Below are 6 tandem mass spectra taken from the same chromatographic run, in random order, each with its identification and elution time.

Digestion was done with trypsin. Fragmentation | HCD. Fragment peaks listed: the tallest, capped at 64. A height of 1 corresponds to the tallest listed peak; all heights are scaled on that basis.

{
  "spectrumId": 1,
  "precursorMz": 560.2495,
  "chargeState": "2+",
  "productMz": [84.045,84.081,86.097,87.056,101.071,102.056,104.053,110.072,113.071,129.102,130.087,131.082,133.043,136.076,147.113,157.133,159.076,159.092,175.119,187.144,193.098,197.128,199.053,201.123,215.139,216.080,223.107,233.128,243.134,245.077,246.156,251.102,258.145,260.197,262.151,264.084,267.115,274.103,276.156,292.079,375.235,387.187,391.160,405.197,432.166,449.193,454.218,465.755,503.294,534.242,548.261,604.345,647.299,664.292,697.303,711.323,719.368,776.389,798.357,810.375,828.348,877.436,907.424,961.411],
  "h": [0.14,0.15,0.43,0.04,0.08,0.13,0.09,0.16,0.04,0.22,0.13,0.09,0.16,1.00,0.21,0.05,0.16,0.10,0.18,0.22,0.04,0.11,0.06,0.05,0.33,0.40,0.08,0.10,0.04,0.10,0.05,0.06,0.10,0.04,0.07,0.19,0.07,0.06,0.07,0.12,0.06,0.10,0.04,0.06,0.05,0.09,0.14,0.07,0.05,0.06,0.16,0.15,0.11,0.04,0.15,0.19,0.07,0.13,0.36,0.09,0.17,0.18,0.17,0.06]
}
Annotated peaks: 87.056 (Imm-N), 131.082 (a2), 133.043 (Imm-C(cam)), 136.076 (Imm-Y), 159.076 (b2), 175.119 (y1), 391.160 (b4-H2O), 432.166 (y3-NH3), 449.193 (y3), 548.261 (y4), 711.323 (y5), 798.357 (y6), 961.411 (y7)
Sequence: TGYSYVNC[Carbamidomethyl]R
P(correct): 0.99
Other candidates: none
Elution time: 19.4 minutes

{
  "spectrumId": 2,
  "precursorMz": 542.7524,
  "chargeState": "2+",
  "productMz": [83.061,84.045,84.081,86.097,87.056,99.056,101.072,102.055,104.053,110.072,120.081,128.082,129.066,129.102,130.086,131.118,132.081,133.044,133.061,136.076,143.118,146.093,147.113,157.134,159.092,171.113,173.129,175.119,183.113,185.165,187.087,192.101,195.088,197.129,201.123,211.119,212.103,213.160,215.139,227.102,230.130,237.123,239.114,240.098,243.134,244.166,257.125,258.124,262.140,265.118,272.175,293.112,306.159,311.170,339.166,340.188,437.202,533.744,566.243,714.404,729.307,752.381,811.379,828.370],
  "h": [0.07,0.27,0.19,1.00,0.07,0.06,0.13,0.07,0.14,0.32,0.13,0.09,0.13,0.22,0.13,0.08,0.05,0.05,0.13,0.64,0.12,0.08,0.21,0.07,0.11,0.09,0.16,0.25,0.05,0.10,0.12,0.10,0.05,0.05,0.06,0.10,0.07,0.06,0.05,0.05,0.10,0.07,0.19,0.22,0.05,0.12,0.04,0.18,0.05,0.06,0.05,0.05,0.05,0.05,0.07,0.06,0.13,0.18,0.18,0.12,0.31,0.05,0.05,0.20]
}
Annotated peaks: 84.045 (Imm-E-H2O), 101.072 (a1), 102.055 (Imm-E), 104.053 (Imm-M), 136.076 (Imm-Y), 175.119 (y1), 239.114 (b2-H2O), 240.098 (b2-NH3), 257.125 (b2), 306.159 (y2), 339.166 (b3-NH3), 437.202 (y3), 533.744 (prec-H2O^2+), 566.243 (y4), 729.307 (y5), 828.370 (y6)
Sequence: QQVYEMMR
P(correct): 0.99
Other candidates: none
Elution time: 28.8 minutes

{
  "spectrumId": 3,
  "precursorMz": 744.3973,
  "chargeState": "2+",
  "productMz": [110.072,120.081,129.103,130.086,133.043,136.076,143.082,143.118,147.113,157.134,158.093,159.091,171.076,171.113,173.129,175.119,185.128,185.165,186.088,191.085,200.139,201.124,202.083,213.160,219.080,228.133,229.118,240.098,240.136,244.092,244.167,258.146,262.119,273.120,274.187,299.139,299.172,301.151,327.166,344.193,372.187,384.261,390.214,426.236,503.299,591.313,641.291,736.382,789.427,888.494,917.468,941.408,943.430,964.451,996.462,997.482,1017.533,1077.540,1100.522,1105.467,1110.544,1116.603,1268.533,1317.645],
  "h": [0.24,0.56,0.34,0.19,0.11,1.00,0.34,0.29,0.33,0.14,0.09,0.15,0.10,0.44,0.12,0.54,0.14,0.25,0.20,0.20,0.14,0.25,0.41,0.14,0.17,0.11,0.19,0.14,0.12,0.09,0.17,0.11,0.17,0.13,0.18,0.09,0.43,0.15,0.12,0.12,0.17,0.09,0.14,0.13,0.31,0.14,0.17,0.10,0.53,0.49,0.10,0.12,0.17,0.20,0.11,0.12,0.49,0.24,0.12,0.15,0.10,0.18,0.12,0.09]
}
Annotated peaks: 129.103 (y1-H2O), 130.086 (y1-NH3), 143.118 (a2), 147.113 (y1), 159.091 (Imm-W), 171.113 (b2), 240.136 (b3-H2O), 258.146 (b3), 273.120 (int ASN), 299.172 (int QLG), 301.151 (int SNV), 344.193 (a4), 372.187 (b4), 390.214 (y3), 503.299 (y4), 789.427 (y7), 888.494 (y8), 1017.533 (y9), 1116.603 (y10)
Sequence: VASNVEVGTQLGWK
P(correct): 0.99
Other candidates: none
Elution time: 46.2 minutes

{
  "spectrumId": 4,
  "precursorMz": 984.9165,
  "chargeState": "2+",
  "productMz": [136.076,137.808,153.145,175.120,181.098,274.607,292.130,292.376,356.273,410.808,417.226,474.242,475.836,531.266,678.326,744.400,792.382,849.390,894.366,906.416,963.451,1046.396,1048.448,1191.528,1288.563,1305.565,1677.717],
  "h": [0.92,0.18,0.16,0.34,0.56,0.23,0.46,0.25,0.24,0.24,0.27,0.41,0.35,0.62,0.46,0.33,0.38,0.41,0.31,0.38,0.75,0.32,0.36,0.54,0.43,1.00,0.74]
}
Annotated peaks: 136.076 (Imm-Y), 175.120 (y1), 292.130 (b2), 417.226 (y4), 474.242 (y5), 531.266 (y6), 678.326 (y7), 792.382 (y9), 849.390 (y10), 894.366 (y23-H2O^2+), 906.416 (y11), 963.451 (y12), 1046.396 (b13-NH3), 1191.528 (y15), 1288.563 (y17-NH3), 1305.565 (y17), 1677.717 (y22)
Sequence: YQGGSGNGGGGNGGGGGFGGGGQR
P(correct): 0.99
Other candidates: none
Elution time: 12.9 minutes

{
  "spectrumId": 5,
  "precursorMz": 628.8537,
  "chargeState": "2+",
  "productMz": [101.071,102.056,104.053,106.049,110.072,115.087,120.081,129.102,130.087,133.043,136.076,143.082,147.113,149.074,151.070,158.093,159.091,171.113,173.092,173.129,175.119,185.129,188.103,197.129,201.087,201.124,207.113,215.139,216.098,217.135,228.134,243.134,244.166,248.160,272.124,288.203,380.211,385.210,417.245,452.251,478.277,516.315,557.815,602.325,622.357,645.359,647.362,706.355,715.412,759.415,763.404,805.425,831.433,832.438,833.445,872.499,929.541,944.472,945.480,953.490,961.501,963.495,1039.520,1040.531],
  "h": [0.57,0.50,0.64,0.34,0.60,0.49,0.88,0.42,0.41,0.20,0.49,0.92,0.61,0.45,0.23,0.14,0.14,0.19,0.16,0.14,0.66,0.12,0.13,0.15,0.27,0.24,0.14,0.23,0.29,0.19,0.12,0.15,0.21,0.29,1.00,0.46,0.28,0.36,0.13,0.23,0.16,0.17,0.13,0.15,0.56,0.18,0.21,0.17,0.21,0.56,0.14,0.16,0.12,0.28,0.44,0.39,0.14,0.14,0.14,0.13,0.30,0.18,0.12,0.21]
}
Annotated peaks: 102.056 (Imm-E), 110.072 (Imm-H), 115.087 (a2), 120.081 (Imm-F), 129.102 (y1-H2O), 130.087 (y1-NH3), 143.082 (b2), 147.113 (y1), 228.134 (int GLG), 248.160 (y2), 272.124 (b3), 380.211 (y7^2+), 385.210 (b4), 452.251 (y4), 557.815 (y10^2+), 622.357 (y6), 759.415 (y7), 872.499 (y8)
Sequence: AAEILHGLGFTK
P(correct): 0.99
Other candidates: none
Elution time: 44.1 minutes

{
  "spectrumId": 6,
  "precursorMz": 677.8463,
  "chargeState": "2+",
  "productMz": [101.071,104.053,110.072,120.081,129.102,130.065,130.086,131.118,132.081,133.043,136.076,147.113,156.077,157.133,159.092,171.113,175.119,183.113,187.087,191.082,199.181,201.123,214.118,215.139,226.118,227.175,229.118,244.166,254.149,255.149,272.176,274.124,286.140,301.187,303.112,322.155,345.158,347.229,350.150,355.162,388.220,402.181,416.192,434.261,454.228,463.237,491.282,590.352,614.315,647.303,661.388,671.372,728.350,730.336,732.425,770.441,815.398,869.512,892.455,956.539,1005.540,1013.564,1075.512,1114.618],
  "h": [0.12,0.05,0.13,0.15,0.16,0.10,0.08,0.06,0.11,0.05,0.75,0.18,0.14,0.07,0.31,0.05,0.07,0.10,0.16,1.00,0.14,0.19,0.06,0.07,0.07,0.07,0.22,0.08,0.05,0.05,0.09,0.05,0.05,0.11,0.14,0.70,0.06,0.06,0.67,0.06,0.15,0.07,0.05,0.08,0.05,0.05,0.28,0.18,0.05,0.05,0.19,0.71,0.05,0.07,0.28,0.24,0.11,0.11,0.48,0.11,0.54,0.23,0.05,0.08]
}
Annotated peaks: 129.102 (y1-H2O), 130.086 (y1-NH3), 133.043 (Imm-C(cam)), 136.076 (Imm-Y), 147.113 (y1), 159.092 (Imm-W), 171.113 (int AV), 183.113 (int SI-H2O), 201.123 (int SI), 274.124 (int LC[Carbamidomethyl]), 303.112 (int C[Carbamidomethyl]AA), 322.155 (a2), 345.158 (int LC[Carbamidomethyl]A), 347.229 (y3), 350.150 (b2), 402.181 (int C[Carbamidomethyl]AAV), 434.261 (y4), 463.237 (b3), 491.282 (y5), 590.352 (y6), 661.388 (y7), 732.425 (y8), 892.455 (y9), 1005.540 (y10)
Sequence: YWLC[Carbamidomethyl]AAVGSSIK
P(correct): 0.99
Other candidates: none
Probable second peptide in the scan: LDLGSVVPSVSGPK (2+), giving 229.118 (b2), 244.166 (y2), 301.187 (y3), 388.220 (y4), 671.372 (y7), 770.441 (y8), 869.512 (y9), 956.539 (y10), 1013.564 (y11)
Elution time: 52.9 minutes